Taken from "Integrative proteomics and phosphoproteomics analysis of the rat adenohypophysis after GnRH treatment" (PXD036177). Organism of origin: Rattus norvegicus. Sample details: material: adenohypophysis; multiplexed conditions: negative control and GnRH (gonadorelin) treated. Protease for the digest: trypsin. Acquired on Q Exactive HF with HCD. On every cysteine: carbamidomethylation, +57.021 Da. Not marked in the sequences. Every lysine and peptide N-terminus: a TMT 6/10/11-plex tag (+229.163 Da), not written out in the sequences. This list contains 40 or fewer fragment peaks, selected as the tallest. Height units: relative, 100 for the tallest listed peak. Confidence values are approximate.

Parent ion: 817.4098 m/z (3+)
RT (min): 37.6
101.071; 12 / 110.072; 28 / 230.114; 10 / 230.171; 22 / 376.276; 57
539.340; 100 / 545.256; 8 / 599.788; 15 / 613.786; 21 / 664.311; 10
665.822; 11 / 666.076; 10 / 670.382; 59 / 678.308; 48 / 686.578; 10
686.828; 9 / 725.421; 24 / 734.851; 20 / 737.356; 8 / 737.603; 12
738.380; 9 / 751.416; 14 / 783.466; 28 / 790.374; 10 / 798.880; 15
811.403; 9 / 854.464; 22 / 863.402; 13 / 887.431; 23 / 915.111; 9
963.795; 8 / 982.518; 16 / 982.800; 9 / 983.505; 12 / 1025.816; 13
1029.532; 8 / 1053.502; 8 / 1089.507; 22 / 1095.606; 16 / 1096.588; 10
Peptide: EHTEFTDHELQEWYK - confident
PTMs: only the fixed ones
Molecular formula: C106[13C]8H162N24[15N]2O34
Calculated monoisotopic mass: 2449.1956 Da
Explained intensity: 60%
Organism: Rattus norvegicus
Neutral mass: 2449.208 Da
Labelled peaks:
y1 376.276
y2 539.340
y3 725.421
y4 854.464
y5 982.518
y6 1095.606
b7 1089.507
b7++ 545.256
b8++ 613.786
b9++ 678.308
b10++ 734.851
b11++ 798.880
b12++ 863.402
b11-NH3++ 790.374
precursor-H2O+++ 811.403
Q immonium 101.071
H immonium 110.072
whole tag 230.171